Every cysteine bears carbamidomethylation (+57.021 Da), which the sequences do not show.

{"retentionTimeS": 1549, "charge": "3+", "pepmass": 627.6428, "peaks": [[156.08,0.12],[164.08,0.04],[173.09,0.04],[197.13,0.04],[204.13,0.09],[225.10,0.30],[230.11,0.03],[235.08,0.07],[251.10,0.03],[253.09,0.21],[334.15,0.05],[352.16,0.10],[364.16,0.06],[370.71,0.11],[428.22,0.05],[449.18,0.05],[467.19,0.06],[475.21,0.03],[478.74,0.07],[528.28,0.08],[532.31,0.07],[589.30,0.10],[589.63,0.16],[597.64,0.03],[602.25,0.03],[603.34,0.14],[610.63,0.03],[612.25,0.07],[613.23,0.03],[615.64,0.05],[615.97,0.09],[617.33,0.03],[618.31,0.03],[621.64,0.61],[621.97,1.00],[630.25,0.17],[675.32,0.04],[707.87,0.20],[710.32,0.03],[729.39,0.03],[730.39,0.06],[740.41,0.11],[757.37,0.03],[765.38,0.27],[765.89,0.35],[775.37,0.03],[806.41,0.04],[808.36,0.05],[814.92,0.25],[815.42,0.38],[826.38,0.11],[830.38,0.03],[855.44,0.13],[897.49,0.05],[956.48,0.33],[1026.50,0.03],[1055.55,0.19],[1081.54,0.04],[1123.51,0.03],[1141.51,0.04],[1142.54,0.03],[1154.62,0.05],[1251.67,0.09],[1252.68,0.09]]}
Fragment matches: {"204.13": "y2 +GK", "532.31": "y5 +SLQ", "603.34": "y6 +A", "740.41": "y7 +H", "370.71": "y7^2+", "855.44": "y8 +D", "428.22": "y8^2+", "956.48": "y9 +T", "478.74": "y9^2+", "1055.55": "y10 +V", "528.28": "y10^2+", "1154.62": "y11 +V", "1251.67": "y12 +P", "707.87": "y13^2+ +Y", "765.38": "y14^2+ +D", "814.92": "y15^2+ +V", "589.30": "y16^3+ +H", "253.09": "b2 +N[Deamidated]H", "352.16": "b3 +V", "467.19": "b4 +D", "630.25": "b5 +Y", "364.16": "b6^2+ +P", "826.38": "b7 +V", "1026.50": "b9 +VT", "1141.51": "b10 +D", "675.32": "b12^2+ +HA", "775.37": "b14^2+ +SL", "617.33": "y12-H2O^2+", "806.41": "y15-NH3^2+", "235.08": "b2-H2O", "334.15": "b3-H2O", "449.18": "b4-H2O", "612.25": "b5-H2O", "613.23": "b5-NH3", "808.36": "b7-H2O", "1123.51": "b10-H2O", "710.32": "b13-NH3^2+", "830.38": "b15-H2O^2+", "225.10": "a2", "621.64": "prec-H2O^3+", "621.97": "prec-NH3^3+", "197.13": "internal PV", "589.63": "y16^3+ M+1", "765.89": "y14^2+ M+1", "815.42": "y15^2+ M+1", "1252.68": "y12 M+1"}
Sequences that fit:
#1 N[Deamidated]HVDYPVVTDHASLQGK (very high)
Formula: C82H125N23O28 | Calculated monoisotopic mass: 1879.9064 Da | Share of listed intensity explained: 89% | Cleavages seen: 14 of 16 | Stretches of unproven order: S13-L14, G16-K17

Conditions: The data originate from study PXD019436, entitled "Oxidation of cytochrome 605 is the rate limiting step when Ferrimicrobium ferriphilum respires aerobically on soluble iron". Source species: Ferrimicrobium acidiphilum DSM 19497. The sample: strain: DSM 19497; material: cells. For digestion, trypsin was used. Recorded with HCD fragmentation (instrument: Orbitrap Fusion).